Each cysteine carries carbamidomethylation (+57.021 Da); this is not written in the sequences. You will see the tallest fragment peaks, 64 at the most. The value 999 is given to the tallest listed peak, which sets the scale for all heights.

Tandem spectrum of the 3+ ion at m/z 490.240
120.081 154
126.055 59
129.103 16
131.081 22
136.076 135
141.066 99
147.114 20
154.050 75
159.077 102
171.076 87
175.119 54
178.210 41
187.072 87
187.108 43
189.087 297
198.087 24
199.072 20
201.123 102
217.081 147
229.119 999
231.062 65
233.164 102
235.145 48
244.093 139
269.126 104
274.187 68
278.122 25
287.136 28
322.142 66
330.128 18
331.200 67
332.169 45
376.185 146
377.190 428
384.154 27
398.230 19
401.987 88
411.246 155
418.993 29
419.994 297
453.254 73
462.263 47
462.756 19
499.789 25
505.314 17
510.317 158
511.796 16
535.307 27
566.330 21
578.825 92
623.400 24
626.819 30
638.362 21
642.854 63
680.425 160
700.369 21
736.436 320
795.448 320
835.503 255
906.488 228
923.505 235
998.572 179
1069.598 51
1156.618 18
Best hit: SEDDVQDGLVHVR
Chance of being right: 0.99
Other possibilities: n/a
PTMs: none; Formula: C60H97N19O24; Bond coverage: 10 of 12; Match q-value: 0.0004; Protein match: Eukaryotic translation initiation factor eIF1 (LOC118278568, A0A2H1W5E9); Residues: 19-31; Measured neutral mass: 1467.698 Da; Specificity: one end was not made by the enzyme
Annotated peaks: y1 (175.119); y2 (274.187); y3 (411.246); y4 (510.317); y5 (623.400); y6 (680.425); y7 (795.448); y7 2+ (398.230); y8 (923.505); y8 2+ (462.263); y9 2+ (511.796); y11 2+ (626.819); b2 (217.081); y8-NH3 (906.488); y8-H2O 2+ (453.254); b2-H2O (199.072); a2 (189.087); internal-DDV (330.128)

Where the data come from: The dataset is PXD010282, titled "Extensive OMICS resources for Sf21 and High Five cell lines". Species in the dataset: Spodoptera frugiperda and Trichoplusia ni. The sample: strain: High Five; material: cells; extract: tryptic peptides, high pH reversed-phase prefractionated; method: MaxQuant Andromeda peak list, HCD FTMS. Peptides were produced with trypsin as the protease. Fragment m/z values are singly charged equivalents where a charge could be assigned, and as recorded otherwise.